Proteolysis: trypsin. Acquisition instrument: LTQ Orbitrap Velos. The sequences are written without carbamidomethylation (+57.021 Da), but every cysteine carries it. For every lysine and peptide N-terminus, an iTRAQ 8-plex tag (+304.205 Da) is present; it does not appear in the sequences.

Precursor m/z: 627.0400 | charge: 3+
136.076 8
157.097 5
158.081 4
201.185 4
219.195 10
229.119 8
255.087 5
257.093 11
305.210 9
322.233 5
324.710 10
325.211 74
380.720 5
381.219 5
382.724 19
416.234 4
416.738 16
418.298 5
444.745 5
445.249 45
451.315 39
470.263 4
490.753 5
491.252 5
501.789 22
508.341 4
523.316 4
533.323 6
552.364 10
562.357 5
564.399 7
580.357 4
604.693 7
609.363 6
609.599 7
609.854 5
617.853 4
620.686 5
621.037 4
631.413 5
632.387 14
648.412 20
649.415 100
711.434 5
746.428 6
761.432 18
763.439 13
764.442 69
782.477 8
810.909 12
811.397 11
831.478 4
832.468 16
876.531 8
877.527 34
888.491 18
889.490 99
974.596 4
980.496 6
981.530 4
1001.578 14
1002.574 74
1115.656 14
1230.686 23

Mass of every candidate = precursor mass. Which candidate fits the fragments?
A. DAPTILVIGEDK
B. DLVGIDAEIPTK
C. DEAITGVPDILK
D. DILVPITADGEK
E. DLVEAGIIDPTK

E fits best. Counting the matched b and y ions gives 1 for A, 7 for B, 2 for C, 3 for D and 15 for E.

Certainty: 0.99
Labelled peaks:
y1: 451.315
y2: 552.364
y3: 649.415
y3 2+: 325.211
y4: 764.442
y4 2+: 382.724
y5: 877.527
b2: 533.323
b3: 632.387
b4: 761.432
b5: 832.468
b6: 889.490
b7: 1002.574
b8: 1115.656
b9: 1230.686
y4-H2O: 746.428
parent-H2O 3+: 621.037
internal-VE: 229.119
whole tag: 305.210